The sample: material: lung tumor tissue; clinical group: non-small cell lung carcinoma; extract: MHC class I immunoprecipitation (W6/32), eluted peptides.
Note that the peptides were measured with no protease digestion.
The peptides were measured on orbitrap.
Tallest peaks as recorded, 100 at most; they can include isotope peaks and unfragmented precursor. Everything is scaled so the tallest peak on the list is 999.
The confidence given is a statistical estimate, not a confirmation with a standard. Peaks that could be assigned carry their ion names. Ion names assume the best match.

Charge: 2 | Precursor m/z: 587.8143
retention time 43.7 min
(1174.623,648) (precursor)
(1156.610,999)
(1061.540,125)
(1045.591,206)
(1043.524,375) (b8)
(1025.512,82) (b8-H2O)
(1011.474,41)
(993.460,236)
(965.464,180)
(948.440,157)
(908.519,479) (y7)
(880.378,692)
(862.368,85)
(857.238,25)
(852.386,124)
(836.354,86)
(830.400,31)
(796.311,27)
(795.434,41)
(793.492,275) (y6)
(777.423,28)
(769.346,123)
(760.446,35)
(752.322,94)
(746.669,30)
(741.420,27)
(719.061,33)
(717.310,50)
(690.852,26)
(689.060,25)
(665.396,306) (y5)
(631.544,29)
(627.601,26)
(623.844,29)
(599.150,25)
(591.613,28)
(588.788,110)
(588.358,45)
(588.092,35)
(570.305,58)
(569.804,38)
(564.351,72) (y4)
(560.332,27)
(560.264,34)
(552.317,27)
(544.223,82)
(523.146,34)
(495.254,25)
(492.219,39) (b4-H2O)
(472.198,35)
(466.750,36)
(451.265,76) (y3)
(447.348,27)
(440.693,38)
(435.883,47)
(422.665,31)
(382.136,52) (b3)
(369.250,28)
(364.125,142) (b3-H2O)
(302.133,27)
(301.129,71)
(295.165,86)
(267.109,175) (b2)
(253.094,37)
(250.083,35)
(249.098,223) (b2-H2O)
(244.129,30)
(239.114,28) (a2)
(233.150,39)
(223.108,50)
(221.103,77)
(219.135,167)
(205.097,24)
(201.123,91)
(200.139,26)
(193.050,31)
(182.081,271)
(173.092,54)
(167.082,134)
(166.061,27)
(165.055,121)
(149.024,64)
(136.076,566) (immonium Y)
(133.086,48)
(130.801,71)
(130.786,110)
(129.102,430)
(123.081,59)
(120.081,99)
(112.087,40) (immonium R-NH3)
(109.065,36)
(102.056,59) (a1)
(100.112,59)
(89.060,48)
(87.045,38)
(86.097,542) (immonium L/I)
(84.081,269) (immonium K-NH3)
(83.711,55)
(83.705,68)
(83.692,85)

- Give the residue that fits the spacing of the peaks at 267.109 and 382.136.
  The gap amounts to 115.027; the matching residue is aspartate (D) at residue mass 115.027.

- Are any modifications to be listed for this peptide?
  Modifications to report: none.

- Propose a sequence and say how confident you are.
  EHDKTLYRI
ID confidence: 0.98

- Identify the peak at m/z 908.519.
  You are looking at y7 at m/z 908.519, which corresponds to the last 7 residues (DKTLYRI), charge 1+.